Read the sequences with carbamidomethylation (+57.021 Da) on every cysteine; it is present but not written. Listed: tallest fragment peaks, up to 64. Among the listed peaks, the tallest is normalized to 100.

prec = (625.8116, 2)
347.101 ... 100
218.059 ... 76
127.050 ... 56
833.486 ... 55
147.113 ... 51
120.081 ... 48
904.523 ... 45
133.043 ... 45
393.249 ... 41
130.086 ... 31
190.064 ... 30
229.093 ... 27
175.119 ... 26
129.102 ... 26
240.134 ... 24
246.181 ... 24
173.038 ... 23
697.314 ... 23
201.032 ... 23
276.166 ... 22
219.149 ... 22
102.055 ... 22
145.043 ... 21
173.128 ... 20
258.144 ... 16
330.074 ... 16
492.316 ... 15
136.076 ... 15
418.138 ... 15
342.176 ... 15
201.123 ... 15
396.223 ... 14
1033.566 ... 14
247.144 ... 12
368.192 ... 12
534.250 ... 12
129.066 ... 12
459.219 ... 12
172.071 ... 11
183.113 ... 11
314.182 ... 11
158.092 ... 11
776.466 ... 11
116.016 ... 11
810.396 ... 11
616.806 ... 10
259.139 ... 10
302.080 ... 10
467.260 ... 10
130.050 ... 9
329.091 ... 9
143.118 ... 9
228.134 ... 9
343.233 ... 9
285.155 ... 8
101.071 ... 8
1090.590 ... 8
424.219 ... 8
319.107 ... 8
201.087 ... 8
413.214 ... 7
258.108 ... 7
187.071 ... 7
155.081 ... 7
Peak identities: b3 at 347.101 | b2 at 218.059 | y8 at 833.486 | y1 at 147.113 | imm F at 120.081 | y9 at 904.523 | a1 at 133.043 | y3 at 393.249 | y1-NH3 at 130.086 | a2 at 190.064 | internal GGN at 229.093 | y1-H2O at 129.102 | y2 at 246.181 | internal VF-CO at 219.149 | imm E at 102.055 | y4 at 492.316 | b4 at 418.138 | internal GGNL at 342.176 | y10 at 1033.566 | internal VF at 247.144 | internal AG at 129.066 | internal GN at 172.071 | y7 at 776.466 | parent-H2O++ at 616.806 | b3-H2O at 329.091 | internal NL at 228.134 | internal GNL at 285.155 | internal AG-CO at 101.071 | y11 at 1090.590 | a3 at 319.107 | internal EA at 201.087 | internal GEA at 258.108 | internal GE at 187.071
Candidate: CGEAGGNLVFVK (99%)
Modified residues: only the fixed ones | Chemical formula: C54H87N15O17S | Theoretical neutral mass: 1249.6125 Da | Mass error: -3.1 ppm | Explained intensity: 63% | Protein match: BMA-NOAH-2 (bma-noah-2, A0A0J9XW65) | Location: 218-229 | Measured neutral mass: 1249.609 Da | Order not fixed by the main ion series: G6-L8

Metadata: In terms of species, the sample is from Brugia malayi. Conditions of this sample: material: microfilariae; time: microfilariae; treatment: PNGase F deglycosylation in 18O water; extract: total tryptic peptides (no enrichment). Protein digestion was performed with trypsin. The fragmentation method was HCD, and the measurements were made on Q Exactive.